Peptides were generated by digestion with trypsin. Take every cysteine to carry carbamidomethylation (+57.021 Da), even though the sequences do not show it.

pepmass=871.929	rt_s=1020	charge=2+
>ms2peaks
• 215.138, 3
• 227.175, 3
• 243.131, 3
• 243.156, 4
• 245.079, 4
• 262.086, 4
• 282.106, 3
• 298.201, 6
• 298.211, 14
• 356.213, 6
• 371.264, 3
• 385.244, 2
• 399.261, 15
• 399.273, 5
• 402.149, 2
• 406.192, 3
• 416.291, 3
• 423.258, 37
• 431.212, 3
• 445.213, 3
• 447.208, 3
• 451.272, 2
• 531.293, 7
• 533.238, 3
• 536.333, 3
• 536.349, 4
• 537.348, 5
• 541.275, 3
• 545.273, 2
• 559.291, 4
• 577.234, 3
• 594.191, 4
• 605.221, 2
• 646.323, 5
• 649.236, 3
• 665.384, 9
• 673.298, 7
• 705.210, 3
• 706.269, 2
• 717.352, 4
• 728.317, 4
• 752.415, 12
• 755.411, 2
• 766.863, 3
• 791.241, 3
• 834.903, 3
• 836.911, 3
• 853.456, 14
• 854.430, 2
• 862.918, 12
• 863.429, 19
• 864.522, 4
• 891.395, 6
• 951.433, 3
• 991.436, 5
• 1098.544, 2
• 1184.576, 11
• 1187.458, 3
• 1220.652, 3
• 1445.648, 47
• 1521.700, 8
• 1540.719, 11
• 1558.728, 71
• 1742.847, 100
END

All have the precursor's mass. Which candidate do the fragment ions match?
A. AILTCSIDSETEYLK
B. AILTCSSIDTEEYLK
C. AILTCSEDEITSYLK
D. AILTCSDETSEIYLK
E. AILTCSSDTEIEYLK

Option D: AILTCSDETSEIYLK. b and y ions with a match: 8 for A, 8 for B, 9 for C, 13 for D and 9 for E.

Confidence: secure, 99%
Assigned peaks:
215.138 internal-LT
227.175 internal-IL
245.079 internal-DE
262.086 internal-TC
298.211 b3+
371.264 a4+
399.261 b4+
423.258 y3+
431.212 internal-TSEI
531.293 a5+
536.349 y4+
541.275 b5-H2O+
559.291 b5+
646.323 b6+
665.384 y5+
752.415 y6+
853.456 y7+
862.918 p-H2O++
863.429 p-NH3++
991.436 b9+
1184.576 y10+
1445.648 y12+
1540.719 y13-H2O+
1558.728 y13+
1742.847 p+